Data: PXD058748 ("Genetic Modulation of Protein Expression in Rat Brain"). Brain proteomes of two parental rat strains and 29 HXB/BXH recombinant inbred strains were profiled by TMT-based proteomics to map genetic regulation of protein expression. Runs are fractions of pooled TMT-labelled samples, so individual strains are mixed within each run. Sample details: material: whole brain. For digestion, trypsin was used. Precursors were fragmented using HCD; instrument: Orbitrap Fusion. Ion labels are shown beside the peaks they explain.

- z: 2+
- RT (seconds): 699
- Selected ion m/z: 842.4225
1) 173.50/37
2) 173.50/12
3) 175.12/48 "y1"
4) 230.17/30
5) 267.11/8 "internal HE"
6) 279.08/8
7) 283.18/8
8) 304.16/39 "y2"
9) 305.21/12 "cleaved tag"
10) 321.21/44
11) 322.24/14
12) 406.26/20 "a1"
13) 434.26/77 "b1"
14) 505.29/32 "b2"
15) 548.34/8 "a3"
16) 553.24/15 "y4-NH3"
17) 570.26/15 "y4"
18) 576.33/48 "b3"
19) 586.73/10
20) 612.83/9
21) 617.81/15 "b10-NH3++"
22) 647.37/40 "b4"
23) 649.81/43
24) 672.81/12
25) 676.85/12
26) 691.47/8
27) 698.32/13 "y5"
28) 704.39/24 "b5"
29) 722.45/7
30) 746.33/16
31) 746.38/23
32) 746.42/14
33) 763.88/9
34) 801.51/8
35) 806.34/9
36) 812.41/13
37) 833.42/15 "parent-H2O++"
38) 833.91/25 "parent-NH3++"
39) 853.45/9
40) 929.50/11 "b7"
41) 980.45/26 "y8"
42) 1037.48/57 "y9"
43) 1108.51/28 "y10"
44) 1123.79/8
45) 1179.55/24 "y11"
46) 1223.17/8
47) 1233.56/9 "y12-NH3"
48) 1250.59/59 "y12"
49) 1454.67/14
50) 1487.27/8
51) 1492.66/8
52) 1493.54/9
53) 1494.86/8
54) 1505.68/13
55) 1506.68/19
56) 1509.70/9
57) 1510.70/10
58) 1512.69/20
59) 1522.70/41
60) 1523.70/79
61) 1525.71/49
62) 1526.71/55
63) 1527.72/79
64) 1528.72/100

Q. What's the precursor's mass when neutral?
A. The expression (m/z − 1.00728) × 2 evaluates to 1682.830 Da.

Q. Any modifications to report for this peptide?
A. Affirmative: a TMTpro tag on the N-terminus.

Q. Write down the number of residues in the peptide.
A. Residue count: 13.

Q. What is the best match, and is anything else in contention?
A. [TMTpro]-EAAAGPQGQHEER
Confidence: 99%
Alternatives: n/a